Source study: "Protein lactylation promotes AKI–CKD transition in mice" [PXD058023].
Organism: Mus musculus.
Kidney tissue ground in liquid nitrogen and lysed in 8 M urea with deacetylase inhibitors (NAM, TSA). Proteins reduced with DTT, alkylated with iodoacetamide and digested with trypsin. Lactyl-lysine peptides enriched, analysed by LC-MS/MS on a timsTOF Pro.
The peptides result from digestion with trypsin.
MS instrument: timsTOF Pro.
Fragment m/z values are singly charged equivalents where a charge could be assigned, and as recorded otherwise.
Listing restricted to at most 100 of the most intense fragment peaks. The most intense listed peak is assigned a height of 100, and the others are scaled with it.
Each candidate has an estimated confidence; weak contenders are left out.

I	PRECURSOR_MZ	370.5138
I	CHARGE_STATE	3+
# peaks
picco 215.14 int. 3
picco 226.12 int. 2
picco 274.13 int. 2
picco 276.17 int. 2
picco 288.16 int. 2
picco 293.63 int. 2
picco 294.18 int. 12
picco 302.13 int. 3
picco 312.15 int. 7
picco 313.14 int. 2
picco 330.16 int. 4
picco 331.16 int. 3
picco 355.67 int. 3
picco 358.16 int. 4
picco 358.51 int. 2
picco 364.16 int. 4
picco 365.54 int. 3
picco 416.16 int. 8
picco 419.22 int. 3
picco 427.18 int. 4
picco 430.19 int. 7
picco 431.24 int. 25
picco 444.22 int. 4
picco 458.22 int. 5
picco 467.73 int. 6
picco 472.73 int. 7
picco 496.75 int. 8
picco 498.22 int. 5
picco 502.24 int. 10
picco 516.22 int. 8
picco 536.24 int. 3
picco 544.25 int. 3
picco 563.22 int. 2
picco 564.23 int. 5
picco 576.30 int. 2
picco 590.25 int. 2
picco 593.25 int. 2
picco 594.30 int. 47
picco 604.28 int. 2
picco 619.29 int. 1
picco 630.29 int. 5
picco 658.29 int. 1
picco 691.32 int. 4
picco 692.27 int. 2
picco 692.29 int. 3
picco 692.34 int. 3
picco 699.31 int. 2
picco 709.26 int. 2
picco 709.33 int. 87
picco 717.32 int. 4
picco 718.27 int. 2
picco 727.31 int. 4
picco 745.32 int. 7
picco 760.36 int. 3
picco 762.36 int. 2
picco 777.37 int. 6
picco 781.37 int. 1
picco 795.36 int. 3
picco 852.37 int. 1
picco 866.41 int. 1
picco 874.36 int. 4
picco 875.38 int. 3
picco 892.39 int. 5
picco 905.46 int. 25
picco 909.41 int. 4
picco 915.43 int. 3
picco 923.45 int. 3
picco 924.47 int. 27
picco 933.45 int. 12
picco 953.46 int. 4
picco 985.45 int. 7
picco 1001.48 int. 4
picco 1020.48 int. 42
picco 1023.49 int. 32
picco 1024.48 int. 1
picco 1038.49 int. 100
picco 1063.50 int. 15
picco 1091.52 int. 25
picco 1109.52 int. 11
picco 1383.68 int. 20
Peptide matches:
1) ADK(hib)DYHFK 75%
Measured neutral mass: 1108.520 Da
Marked peaks:
  294.18 y2
  431.24 y3
  594.30 y4
  709.33 y5
  923.45 y6
  1038.49 y7
  516.22 b4
  276.17 y2-H2O
  691.32 y5-H2O
  692.29 y5-NH3
  905.46 y6-H2O
  1020.48 y7-H2O
  498.22 b4-H2O
  1109.52 p
  330.16 int DK(hib)